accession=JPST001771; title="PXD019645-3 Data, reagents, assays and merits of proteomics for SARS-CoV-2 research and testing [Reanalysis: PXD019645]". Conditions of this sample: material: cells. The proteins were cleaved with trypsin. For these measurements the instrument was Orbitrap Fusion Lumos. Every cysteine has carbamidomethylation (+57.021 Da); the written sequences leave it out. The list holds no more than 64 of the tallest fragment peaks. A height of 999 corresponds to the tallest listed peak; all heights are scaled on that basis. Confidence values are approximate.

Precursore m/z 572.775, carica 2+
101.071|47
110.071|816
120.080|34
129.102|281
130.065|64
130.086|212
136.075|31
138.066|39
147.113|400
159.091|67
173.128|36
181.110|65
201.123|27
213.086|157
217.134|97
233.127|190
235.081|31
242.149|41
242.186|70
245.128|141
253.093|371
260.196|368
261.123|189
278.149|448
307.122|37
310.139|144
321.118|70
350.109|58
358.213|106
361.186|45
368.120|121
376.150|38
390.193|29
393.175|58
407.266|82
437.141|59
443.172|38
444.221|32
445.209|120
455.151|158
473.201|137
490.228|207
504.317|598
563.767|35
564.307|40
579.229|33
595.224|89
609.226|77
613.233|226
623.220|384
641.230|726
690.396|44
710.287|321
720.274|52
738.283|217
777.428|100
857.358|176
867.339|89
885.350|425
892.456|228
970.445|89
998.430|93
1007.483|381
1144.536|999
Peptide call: HDDSWPFLK
Conf.: 99%
PTMs: none
Calculated monoisotopic mass: 1143.5349 Da
Precursor neutral mass: 1143.535 Da
Residues the ladder does not order: none
Fragment annotation: imm H 110.071; imm F 120.080; y1-H2O 129.102; y1-NH3 130.086; y1 147.113; imm W 159.091; internal PF-CO 217.134; b2-H2O 235.081; y2-H2O 242.186; internal PF 245.128; b2 253.093; y2 260.196; b5++ 321.118; b3-H2O 350.109; internal PFL 358.213; b3 368.120; y3 407.266; b4-H2O 437.141; b4 455.151; y4 504.317; p-H2O++ 563.767; a5 613.233; b5-H2O 623.220; b5 641.230; y5 690.396; a6 710.287; b6-H2O 720.274; b6 738.283; y6 777.428; a7 857.358; b7-H2O 867.339; b7 885.350; y7 892.456; a8 970.445; b8 998.430; y8 1007.483; p 1144.536